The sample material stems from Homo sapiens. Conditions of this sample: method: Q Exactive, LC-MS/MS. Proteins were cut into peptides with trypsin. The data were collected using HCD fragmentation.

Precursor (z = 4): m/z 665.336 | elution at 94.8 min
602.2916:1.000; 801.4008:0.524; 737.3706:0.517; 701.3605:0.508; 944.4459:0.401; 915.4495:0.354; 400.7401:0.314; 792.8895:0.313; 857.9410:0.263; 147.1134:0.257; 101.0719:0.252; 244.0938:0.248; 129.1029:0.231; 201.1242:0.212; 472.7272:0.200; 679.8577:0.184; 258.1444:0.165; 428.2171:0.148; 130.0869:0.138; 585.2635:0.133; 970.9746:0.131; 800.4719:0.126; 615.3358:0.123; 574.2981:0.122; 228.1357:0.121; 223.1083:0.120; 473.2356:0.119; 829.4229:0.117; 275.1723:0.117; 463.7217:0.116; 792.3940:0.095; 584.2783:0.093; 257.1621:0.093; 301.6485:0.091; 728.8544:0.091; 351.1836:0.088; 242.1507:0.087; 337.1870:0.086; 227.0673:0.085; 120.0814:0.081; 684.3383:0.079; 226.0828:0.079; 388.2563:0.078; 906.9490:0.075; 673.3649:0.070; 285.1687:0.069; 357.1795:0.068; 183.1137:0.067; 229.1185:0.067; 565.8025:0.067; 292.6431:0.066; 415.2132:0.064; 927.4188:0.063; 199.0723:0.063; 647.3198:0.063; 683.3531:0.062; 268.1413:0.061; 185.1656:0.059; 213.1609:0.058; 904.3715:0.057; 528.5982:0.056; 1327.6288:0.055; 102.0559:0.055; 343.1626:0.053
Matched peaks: 101.0719 is a1, 102.0559 is Imm-E, 129.1029 is y1-H2O, 130.0869 is y1-NH3, 147.1134 is y1, 201.1242 is int. EV-CO, 228.1357 is int. VQ, 229.1185 is int. EV, 242.1507 is int. LQ, 244.0938 is int. QD, 257.1621 is y2-H2O, 258.1444 is y2-NH3, 268.1413 is b2-NH3, 275.1723 is y2, 285.1687 is b2, 292.6431 is b5-H2O²⁺, 301.6485 is b5²⁺, 343.1626 is int. VQD, 351.1836 is b6²⁺, 357.1795 is int. EVQ, 388.2563 is y3, 415.2132 is b7²⁺, 463.7217 is b8-H2O²⁺, 472.7272 is b8²⁺, 565.8025 is y9²⁺, 574.2981 is a5, 584.2783 is b5-H2O, 585.2635 is b5-NH3, 602.2916 is b5, 615.3358 is y10²⁺, 673.3649 is a6, 679.8577 is y11²⁺, 683.3531 is b6-H2O, 684.3383 is b6-NH3, 701.3605 is b6, 728.8544 is y12-NH3²⁺, 737.3706 is y12²⁺, 792.3940 is y13-H2O²⁺, 792.8895 is y13-NH3²⁺, 801.4008 is y13²⁺, 829.4229 is b7, 857.9410 is y14²⁺, 906.9490 is b15²⁺, 915.4495 is y15²⁺, 927.4188 is b8-NH3, 944.4459 is b8, 970.9746 is y16-NH3²⁺
Best match: QRTSEVQDLQDEVQRENTNLQK - 99%
Molecular formula: C107H180N36O43; Protein match: Epidermal growth factor receptor substrate 15 (EPS15, P42566); Protein positions: 365-386; Species: Homo sapiens; Residues the ladder does not order: Q1-R2, T3-E5, Q14-R15, E16-N19